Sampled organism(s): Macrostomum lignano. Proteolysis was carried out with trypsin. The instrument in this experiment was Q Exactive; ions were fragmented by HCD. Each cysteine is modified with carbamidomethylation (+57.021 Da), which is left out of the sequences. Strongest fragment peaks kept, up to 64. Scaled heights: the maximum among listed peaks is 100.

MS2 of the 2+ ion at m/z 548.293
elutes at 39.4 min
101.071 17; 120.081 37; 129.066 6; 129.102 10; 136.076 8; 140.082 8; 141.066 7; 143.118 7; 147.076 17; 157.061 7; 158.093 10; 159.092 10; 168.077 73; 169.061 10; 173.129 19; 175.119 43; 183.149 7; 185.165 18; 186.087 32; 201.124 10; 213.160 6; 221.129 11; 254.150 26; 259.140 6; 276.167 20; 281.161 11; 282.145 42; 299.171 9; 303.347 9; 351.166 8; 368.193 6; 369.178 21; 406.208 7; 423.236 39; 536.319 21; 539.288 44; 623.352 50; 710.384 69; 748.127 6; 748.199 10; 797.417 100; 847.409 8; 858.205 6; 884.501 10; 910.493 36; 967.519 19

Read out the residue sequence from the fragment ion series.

Precursor (2+) at m/z 548.293: neutral mass 1094.571 Da.

y series (read from the C-terminus; start 19.018, water plus a proton):
y1 175.119: +156.101 = R
y2 276.167: +101.048 = T
y3 423.236: +147.069 = F
y4 536.319: +113.083 = L/I
y5 623.352: +87.033 = S
y6 710.384: +87.032 = S
y7 797.417: +87.033 = S
y8 910.493: +113.076 = L/I
y9 967.519: +57.026 = G
Beyond the last y ion, up to the whole peptide (MH+): 128.06 = Q

Series: b; read from: N-terminus; start: a proton (1.007):
b2 186.087: +185.080 = perhaps A + N, or G + Q (order unknown)
b3 299.171: +113.084 = L/I

The sequence assigned to this spectrum is QGLSSSLFTR, and its computed mass is 1094.572 Da. Caveat: nothing in these steps tells L from I.

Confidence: very strong, 99%
Labelled peaks: 797.42 -> y7, 168.08 -> b2-H2O, 710.38 -> y6, 623.35 -> y5, 539.29 -> precursor-H2O 2+, 175.12 -> y1, 282.15 -> b3-NH3, 423.24 -> y3, 120.08 -> imm. F, 910.49 -> y8, 186.09 -> b2, 369.18 -> b4-NH3, 536.32 -> y4, 276.17 -> y2, 967.52 -> y9, 173.13 -> internal-LS-CO, 101.07 -> a1, 281.16 -> b3-H2O, 158.09 -> a2, 201.12 -> internal-LS, 169.06 -> b2-NH3, 299.17 -> b3, 406.21 -> y3-NH3, 259.14 -> y2-NH3, 368.19 -> b4-H2O